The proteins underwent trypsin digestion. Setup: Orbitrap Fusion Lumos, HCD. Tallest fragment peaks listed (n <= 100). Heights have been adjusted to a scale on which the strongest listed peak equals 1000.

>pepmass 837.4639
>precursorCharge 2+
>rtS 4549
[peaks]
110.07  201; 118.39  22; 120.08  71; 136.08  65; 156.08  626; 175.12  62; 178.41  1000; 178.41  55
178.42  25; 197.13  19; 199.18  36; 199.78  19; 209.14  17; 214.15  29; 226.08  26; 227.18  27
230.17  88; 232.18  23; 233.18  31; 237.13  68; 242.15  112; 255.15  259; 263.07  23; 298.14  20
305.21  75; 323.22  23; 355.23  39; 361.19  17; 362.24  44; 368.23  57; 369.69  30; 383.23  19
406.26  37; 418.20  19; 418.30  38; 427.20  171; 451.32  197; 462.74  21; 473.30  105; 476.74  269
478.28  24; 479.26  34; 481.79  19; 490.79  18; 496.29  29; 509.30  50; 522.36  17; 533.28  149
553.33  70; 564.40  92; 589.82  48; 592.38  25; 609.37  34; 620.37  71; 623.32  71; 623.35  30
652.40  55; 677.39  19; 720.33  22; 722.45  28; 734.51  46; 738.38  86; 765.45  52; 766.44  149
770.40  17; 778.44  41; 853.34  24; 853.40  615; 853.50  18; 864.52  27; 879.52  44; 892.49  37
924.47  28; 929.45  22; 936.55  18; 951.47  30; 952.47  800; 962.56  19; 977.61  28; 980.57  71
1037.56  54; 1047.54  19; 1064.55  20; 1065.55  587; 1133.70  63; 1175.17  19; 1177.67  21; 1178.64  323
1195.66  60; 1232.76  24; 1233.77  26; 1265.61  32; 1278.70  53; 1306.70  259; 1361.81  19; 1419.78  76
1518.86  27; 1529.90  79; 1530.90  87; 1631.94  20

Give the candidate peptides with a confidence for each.
[TMTpro]-GFNDDVLLQIVH, probability 0.99

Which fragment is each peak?
b6 952.47, y1 156.08, b5 853.40, b7 1065.55, b8 1178.64, b9 1306.70, y2 255.15, immonium H 110.07, int. LQ 242.15, b4 738.38, b10 1419.78, tag ion 305.21, immonium F 120.08, y2-H2O 237.13, y3 368.23, a7 1037.56, a9 1278.70, b2 509.30, b1 362.24, int. LLQ 355.23, int. LL-CO 199.18, y4-NH3 479.26, y5 609.37, b3 623.35, y4 496.29, int. LQ-CO 214.15, a6 924.47, y6 722.45, b11 1518.86, int. LL 227.18, y4-H2O 478.28, b7-H2O 1047.54, y8 936.55

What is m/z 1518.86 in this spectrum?
Assignment for m/z 1518.86: b11, i.e. the first 11 residues (GFNDDVLLQIV), charge 1+.